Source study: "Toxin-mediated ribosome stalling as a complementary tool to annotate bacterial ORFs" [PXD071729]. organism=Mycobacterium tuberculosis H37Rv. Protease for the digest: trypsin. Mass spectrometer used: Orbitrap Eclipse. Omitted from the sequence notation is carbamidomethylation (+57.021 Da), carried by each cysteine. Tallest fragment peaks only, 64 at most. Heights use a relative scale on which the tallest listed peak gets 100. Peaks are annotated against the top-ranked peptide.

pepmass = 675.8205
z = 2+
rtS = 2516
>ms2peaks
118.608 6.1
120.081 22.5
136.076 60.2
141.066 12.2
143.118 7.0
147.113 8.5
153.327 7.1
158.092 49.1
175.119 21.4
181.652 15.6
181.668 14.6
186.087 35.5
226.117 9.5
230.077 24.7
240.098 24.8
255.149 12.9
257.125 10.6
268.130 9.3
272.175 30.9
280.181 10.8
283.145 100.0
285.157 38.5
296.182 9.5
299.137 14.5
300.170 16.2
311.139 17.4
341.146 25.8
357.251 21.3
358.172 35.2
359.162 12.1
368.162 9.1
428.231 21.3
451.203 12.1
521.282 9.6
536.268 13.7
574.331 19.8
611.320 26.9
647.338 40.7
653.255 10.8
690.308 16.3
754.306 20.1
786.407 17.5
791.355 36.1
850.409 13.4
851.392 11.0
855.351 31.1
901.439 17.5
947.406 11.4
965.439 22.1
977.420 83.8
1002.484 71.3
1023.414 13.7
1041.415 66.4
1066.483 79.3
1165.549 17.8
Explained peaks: 175.119 y1, 574.331 y5, 850.409 y7, 965.439 y8, 1066.483 y9, 1165.549 y10, 186.087 b2, 285.157 b3, 786.407 y7-CH4SO, 901.439 y8-CH4SO, 1002.484 y9-CH4SO, 268.130 b3-NH3, 158.092 a2
Hits: {"NAVTDEM(ox)SAQLR": "99%"}
Mods: oxidation on M7 | Theoretical neutral mass: 1349.6245 Da | Intensity explained: 30% | Backbone bonds with an ion: 6 of 11 | From protein: Probable enoyl-CoA hydratase EchA14 (echA14, P9WNN5) | Species: Mycobacterium tuberculosis | Neutral mass: 1349.626 Da
Likely also present: YFGETTSDEM(ox)R (2+), giving 311.139 b2, 368.162 b3, 653.255 y5, 754.306 y6, 855.351 y7, 1041.415 y9